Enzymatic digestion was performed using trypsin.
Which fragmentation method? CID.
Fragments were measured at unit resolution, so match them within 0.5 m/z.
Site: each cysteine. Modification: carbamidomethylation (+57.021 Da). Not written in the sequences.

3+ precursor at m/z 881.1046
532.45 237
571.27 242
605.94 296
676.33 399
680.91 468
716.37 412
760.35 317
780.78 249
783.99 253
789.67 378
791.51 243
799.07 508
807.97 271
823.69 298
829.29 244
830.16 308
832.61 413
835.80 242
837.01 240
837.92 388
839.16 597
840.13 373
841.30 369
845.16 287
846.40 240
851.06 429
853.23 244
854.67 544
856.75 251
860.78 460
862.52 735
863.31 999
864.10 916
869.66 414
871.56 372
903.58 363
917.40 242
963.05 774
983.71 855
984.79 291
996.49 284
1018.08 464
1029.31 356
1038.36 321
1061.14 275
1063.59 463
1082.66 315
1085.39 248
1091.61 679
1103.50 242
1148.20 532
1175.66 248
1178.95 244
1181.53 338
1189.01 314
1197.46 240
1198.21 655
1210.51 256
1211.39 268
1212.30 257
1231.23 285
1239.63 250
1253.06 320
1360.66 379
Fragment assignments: 676.33: y6, 789.67: y7, 903.58: y8, 1063.59: y9, 532.45: y9^2, 1210.51: y10, 605.94: y10^2, 1085.39: y19^2, 1360.66: b12, 680.91: b12^2, 716.37: b13^2, 983.71: b17^2, 1091.61: b19^2, 1148.20: b20^2, 1197.46: b21^2, 571.27: y5-H2O, 1082.66: b19-H2O^2
Candidate peptides:
- MLNLAQQDFLGEAFCNLSEIVTK: 99%
Mods: only the fixed ones; Error: -0.3 ppm; Backbone bonds with an ion: 10 of 22; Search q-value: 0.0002; Neutral mass: 2640.292 Da; Order not fixed by the main ion series: M1-L4, A5-E12, S18-E19, T22-K23